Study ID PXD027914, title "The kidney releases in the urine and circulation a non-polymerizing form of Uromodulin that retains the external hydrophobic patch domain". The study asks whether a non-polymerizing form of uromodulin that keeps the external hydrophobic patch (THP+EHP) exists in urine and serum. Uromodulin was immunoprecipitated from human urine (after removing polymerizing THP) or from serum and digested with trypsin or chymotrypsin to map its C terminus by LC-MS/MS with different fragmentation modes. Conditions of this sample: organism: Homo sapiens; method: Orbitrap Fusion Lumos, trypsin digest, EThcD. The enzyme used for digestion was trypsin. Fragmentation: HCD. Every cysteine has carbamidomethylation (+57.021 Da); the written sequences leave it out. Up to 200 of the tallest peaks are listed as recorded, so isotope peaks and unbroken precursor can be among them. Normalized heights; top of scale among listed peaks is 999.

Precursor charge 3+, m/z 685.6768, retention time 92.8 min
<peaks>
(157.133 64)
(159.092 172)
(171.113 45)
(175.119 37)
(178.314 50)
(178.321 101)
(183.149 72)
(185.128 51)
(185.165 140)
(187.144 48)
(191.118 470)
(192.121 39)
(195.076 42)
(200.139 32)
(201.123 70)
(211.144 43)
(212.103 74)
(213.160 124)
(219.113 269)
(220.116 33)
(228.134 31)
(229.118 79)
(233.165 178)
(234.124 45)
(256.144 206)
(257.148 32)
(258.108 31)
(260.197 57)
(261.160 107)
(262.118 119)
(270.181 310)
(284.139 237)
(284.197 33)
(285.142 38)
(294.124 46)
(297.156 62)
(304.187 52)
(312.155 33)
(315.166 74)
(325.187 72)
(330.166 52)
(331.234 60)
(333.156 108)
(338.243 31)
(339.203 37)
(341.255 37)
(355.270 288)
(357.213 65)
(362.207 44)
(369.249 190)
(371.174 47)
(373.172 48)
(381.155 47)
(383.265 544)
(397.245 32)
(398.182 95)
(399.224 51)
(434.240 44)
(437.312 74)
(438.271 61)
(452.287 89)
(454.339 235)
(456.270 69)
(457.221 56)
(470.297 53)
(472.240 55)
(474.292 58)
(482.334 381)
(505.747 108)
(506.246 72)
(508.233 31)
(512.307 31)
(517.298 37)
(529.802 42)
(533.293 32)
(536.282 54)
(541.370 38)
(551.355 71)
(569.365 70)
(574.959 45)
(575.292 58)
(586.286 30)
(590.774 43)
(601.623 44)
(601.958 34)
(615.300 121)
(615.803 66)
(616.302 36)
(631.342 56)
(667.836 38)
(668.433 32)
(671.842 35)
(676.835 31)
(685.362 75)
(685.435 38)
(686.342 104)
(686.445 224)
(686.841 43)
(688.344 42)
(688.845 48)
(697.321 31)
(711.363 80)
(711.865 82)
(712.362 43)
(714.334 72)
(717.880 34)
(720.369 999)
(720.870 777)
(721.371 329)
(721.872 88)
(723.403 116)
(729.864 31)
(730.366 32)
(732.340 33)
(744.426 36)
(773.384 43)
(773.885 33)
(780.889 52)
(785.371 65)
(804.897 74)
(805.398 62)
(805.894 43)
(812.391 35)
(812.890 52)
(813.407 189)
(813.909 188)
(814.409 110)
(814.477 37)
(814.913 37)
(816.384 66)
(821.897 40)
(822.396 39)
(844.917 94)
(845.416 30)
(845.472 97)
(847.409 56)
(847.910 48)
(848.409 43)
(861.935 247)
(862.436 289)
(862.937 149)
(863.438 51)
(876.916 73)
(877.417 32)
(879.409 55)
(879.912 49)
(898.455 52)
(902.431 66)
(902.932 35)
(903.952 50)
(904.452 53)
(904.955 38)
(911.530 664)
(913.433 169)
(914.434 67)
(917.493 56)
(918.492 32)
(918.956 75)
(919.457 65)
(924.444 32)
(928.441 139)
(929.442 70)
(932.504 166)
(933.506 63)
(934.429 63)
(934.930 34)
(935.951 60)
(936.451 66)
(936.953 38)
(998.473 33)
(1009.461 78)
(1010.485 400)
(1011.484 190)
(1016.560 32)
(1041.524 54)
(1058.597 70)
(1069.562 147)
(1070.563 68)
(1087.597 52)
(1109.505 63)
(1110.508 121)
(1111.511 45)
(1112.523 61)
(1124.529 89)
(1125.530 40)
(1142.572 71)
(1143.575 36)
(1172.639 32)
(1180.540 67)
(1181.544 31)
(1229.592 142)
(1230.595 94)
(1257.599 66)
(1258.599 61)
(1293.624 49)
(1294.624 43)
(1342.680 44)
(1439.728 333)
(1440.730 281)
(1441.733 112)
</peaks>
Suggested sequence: AFNPWPICHSTLNGEALK
P(correct): 99%
Modifications: only the fixed ones
Molecular formula: C93H139N25O26S
Monoisotopic mass: 2054.0044 Da
Intensity explained: 39%
Measured neutral mass: 2054.009 Da
Interpreted peaks:
* 260.197 = y2
* 331.234 = y3
* 517.298 = y5
* 631.342 = y6
* 744.426 = y7
* 845.472 = y8
* 932.504 = y9
* 1069.562 = y10
* 1229.592 = y11
* 615.300 = y11²⁺
* 1342.680 = y12
* 671.842 = y12²⁺
* 1439.728 = y13
* 720.369 = y13²⁺
* 813.407 = y14²⁺
* 861.935 = y15²⁺
* 574.959 = y15³⁺
* 918.956 = y16²⁺
* 219.113 = b2
* 333.156 = b3
* 711.363 = y13-H2O²⁺
* 804.897 = y14-NH3²⁺
* 191.118 = a2
* 258.108 = internal GEA
* 371.174 = internal PIC
* 398.182 = internal NPW
* 508.233 = internal PICH
* 159.092 = imm. W
* 192.121 = a2 13C
* 220.116 = b2 13C
* 575.292 = y15³⁺ 13C
* 615.803 = y11²⁺ 13C
* 616.302 = y11²⁺ 13C2
* 711.865 = y13-H2O²⁺ 13C
* 712.362 = y13-H2O²⁺ 13C2
* 720.870 = y13²⁺ 13C
* 721.371 = y13²⁺ 13C2
* 721.872 = y13²⁺ 13C3
* 805.398 = y14-NH3²⁺ 13C
* 805.894 = y14-NH3²⁺ 13C2
* 813.909 = y14²⁺ 13C
* 814.409 = y14²⁺ 13C2
* 814.913 = y14²⁺ 13C3
* 862.436 = y15²⁺ 13C
* 862.937 = y15²⁺ 13C2
* 863.438 = y15²⁺ 13C3
* 919.457 = y16²⁺ 13C
* 933.506 = y9 13C
* 1070.563 = y10 13C
* 1230.595 = y11 13C
* 1440.730 = y13 13C
* 1441.733 = y13 13C2